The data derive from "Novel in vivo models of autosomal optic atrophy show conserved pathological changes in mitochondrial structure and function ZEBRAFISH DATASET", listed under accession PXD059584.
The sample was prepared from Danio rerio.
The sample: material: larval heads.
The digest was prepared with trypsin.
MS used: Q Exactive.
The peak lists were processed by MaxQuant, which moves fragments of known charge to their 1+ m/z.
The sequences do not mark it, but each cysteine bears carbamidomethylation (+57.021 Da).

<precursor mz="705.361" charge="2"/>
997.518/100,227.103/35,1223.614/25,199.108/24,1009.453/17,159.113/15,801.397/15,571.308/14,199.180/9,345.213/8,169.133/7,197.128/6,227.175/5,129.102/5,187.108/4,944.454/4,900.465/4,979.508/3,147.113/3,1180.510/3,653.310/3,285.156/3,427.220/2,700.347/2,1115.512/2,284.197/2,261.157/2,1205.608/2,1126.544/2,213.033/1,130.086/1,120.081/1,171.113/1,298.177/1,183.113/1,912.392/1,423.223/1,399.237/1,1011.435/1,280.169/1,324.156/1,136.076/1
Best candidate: SVPEPVTEPEPTK
Chance of being right: 99%
Theoretical neutral mass: 1408.7086 Da
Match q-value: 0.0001
Protein match: FILIA-N KH-like domain-containing protein (si:ch73-366l1.5, A0A286YA42)
Location: 136-148
Species: Danio rerio
Neutral mass: 1408.707 Da
Stretches of unproven order: S1-V2, P3-E4, P9-E10, P11-T12
Fragment matches: 147.113 = y1 | 345.213 = y3 | 571.308 = y5 | 700.347 = y6 | 801.397 = y7 | 900.465 = y8 | 997.518 = y9 | 1223.614 = y11 | 187.108 = b2 | 129.102 = y1-H2O | 130.086 = y1-NH3 | 979.508 = y9-H2O | 1205.608 = y11-H2O | 159.113 = a2 | 169.133 = VP-CO internal | 171.113 = PT-CO internal | 197.128 = VP internal | 199.108 = PT internal | 227.103 = PE internal | 298.177 = PVT internal | 324.156 = PEP internal | 423.223 = VPEP internal | 427.220 = EPVT internal | 653.310 = PEPVTE internal